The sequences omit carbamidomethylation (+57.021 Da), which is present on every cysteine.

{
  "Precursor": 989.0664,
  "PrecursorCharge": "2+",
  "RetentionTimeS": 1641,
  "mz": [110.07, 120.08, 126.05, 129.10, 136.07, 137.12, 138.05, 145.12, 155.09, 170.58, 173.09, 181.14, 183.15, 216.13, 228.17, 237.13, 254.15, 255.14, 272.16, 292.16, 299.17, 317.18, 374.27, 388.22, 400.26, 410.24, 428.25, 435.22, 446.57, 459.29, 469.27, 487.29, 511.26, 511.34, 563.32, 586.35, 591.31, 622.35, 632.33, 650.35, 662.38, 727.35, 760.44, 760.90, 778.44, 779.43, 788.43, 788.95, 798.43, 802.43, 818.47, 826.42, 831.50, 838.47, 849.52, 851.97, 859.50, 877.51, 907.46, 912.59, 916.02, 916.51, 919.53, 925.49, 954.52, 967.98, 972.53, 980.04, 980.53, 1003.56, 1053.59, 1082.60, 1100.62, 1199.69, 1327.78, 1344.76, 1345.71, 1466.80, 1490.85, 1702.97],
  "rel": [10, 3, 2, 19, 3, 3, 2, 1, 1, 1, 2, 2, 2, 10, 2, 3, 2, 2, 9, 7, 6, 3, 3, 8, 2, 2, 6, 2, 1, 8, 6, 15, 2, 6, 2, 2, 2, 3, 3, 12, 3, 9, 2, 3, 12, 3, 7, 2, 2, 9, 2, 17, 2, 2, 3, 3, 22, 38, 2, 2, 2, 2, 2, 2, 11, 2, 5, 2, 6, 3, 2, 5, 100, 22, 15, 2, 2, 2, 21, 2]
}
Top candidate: SKTAVYKVPPFTFHVKK
Match probability: 0.99
Modifications: none; Calculated mass: 1976.1248 Da; Share of listed intensity explained: 78%; Neutral mass: 1976.118 Da; Order not fixed by the main ion series: S1-K2, P10-F13
Peak assignments: 374.27 (y3), 511.34 (y4), 1003.56 (y8), 1100.62 (y9), 1199.69 (y10), 1327.78 (y11), 1490.85 (y12), 216.13 (b2), 317.18 (b3), 388.22 (b4), 487.29 (b5), 650.35 (b6), 778.44 (b7), 877.51 (b8), 1466.80 (b13), 802.43 (b14 2+), 851.97 (b15 2+), 916.02 (b16 2+), 129.10 (y1-H2O), 1082.60 (y9-H2O), 299.17 (b3-H2O), 469.27 (b5-H2O), 632.33 (b6-H2O), 760.44 (b7-H2O), 859.50 (b8-H2O), 459.29 (a5), 622.35 (a6), 849.52 (a8), 173.09 (internal TA), 228.17 (internal KV), 237.13 (internal HV), 254.15 (internal TAV-H2O), 272.16 (internal TAV), 292.16 (internal YK), 400.26 (internal KTAV), 435.22 (internal TAVY), 727.35 (internal PPFTFH), 110.07 (H immonium), 120.08 (F immonium), 136.07 (Y immonium), 916.51 (b16 2+ isotope)

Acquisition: The analysed material came from Homo sapiens. Experimental condition: material: primary proximal tubular epithelial cells; method: SILAC spike-in (heavy reference), Q Exactive. Frag. method: HCD.